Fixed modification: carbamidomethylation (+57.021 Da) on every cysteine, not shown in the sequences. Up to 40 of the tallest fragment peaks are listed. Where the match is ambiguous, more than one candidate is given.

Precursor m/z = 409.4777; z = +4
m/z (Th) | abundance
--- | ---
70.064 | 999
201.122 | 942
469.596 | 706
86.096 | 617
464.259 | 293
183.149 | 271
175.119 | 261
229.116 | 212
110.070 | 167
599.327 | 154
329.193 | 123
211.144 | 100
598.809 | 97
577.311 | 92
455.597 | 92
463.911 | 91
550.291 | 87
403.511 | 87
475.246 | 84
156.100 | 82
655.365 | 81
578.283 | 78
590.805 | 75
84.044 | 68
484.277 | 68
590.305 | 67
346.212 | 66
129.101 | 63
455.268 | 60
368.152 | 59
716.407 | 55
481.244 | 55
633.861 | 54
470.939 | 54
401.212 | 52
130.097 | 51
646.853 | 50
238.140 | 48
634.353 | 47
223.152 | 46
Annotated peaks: 175.119 y1+ +R; 716.407 y5+; 655.365 y10++; 469.596 y11+++ +P; 229.116 b2+ +DI; 329.193 y2-NH3+; 590.305 y9-NH3++; 646.853 y10-NH3++; 201.122 a2+; 183.149 int. IP-CO; 211.144 int. IP; 481.244 int. LTEH; 484.277 int. IQEL; 70.064 imm. P; 84.044 imm. E-H2O; 86.096 imm. L/I; 110.070 imm. H; 590.805 y9-NH3++ isotope
Assignment: DIPLTEHIQELK[Carbamyl]R, probability 35% / another sequence or form, probability 65%

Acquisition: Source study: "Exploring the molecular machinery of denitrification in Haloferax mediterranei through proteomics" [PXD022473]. Derived from Haloferax mediterranei ATCC 33500. Sample details: strain: R-4 (ATCC 33500); material: membrane fraction (detergent micelles); genotype: wild type; treatment: anaerobic with 50 mM nitrate (denitrifying); time: 6 days anaerobic incubation; medium: 20% salt water with 0.5% yeast extract; extract: Triton X-100 solubilised membrane proteins; method: reversed-phase peptide LC, positive ESI QTOF, Auto MS/MS. Protease used: trypsin. Precursors were fragmented using CID.